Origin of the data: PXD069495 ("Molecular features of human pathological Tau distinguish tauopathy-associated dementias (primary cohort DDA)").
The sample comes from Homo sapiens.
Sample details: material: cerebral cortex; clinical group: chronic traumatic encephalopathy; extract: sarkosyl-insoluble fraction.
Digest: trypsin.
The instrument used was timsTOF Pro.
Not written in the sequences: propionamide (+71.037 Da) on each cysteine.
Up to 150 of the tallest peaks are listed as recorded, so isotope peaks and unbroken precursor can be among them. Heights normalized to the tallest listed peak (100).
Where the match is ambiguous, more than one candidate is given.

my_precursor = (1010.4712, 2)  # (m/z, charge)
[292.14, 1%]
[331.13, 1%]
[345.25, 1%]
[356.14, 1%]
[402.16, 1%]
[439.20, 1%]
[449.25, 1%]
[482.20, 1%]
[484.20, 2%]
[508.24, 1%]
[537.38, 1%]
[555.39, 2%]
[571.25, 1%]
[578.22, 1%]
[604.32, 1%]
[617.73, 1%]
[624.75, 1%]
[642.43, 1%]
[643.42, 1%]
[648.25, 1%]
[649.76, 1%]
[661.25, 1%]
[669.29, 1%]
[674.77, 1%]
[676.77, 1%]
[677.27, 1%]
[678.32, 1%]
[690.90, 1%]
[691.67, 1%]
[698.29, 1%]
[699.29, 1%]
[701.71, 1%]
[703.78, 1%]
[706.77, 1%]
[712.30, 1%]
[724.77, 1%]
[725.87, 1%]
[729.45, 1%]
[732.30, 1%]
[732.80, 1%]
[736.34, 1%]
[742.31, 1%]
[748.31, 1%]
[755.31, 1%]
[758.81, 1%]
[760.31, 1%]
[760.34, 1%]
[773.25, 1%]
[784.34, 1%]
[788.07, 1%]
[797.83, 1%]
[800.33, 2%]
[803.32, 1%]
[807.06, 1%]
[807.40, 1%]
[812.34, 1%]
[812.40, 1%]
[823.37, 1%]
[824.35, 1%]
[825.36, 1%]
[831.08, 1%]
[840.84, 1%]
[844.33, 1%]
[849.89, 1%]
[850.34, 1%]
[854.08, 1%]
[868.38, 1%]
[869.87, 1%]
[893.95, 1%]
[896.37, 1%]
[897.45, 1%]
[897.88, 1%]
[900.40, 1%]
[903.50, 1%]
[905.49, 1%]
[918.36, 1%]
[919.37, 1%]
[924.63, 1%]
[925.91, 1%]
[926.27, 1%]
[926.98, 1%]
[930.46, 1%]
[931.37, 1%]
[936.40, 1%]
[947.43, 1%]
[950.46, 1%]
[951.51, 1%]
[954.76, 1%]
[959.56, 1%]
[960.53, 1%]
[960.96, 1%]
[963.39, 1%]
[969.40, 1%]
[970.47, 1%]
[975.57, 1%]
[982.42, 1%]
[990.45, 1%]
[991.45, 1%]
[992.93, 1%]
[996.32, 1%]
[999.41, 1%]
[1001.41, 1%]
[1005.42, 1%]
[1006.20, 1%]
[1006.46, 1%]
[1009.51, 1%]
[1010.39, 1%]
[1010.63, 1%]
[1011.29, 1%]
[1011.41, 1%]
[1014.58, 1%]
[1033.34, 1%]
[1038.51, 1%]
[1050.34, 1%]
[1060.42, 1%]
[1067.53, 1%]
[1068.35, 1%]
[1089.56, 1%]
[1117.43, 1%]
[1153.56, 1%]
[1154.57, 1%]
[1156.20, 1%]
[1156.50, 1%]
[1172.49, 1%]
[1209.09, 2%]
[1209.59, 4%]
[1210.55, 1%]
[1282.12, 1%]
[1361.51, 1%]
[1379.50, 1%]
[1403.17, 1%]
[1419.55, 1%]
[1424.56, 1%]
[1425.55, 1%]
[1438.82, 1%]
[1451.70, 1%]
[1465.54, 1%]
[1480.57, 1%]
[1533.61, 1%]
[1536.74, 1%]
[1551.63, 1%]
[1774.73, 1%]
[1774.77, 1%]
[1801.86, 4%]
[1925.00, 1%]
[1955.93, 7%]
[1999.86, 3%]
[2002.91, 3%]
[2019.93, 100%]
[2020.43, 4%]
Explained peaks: 2019.93 (prec); 1801.86 (y16); 484.20 (b4); 555.39 (y5); 800.33 (b7); 699.29 (b6); 931.37 (b8); 960.53 (y9); 1774.77 (b16); 1089.56 (y10); 903.50 (y8); 1536.74 (y14); 356.14 (b3); 1117.43 (b10); 729.45 (y7); 642.43 (y6); 736.34 (b7-CH4SO); 1361.51 (b12-NH3); 345.25 (y3); 1465.54 (b13); 1060.42 (b9); 724.77 (b13-NH3 2+)
First choice: AM(ox)HQSQTMEGCSSPIVVK
Match probability: 90%
Chemical formula: C82H138N24O29S3
Monoisotopic mass: 2018.9224 Da
Matched intensity: 61%
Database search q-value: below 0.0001
From protein: CUGBP Elav-like family member 2 (CELF2, O95319)
Residues: 191-208
Protein's organism: Homo sapiens